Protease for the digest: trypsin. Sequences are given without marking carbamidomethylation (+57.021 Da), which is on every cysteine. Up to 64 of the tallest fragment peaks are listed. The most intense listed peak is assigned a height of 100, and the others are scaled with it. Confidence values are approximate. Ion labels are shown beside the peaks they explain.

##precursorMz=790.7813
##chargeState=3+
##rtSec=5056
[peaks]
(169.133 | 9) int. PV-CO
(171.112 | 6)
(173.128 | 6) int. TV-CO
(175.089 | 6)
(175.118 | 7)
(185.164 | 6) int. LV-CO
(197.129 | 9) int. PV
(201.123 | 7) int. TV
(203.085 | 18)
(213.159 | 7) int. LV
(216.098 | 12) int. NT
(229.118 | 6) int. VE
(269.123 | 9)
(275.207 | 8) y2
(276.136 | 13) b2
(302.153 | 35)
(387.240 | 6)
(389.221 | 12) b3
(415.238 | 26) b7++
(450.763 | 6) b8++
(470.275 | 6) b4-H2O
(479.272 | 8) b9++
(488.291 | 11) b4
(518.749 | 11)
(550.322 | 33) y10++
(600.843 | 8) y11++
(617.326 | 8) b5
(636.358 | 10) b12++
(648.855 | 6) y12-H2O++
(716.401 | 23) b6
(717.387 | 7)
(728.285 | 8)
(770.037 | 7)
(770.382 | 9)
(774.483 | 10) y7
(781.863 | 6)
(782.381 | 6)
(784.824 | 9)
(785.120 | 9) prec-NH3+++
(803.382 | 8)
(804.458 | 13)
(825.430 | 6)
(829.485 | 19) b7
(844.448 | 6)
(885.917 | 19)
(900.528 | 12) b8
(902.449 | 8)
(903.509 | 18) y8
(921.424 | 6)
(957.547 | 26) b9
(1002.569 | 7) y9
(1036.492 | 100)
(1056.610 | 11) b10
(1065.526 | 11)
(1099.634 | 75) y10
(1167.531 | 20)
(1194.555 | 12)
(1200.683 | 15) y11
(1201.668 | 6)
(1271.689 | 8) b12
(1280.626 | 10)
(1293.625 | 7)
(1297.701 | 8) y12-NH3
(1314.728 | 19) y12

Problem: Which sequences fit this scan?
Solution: M(ox)KLVEVIAGVNTPVETVDAIKK
Confidence in the match: 99%
Runners-up: none

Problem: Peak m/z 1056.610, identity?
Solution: The peak at m/z 1056.610 is the ion b10, which here means the first 10 residues (MKLVEVIAGV), charge 1+.

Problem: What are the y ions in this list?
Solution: y2, y7, y8, y9, y10, y11 and y12.

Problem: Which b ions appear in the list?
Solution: b2, b3, b4, b5, b6, b7, b8, b9, b10 and b12.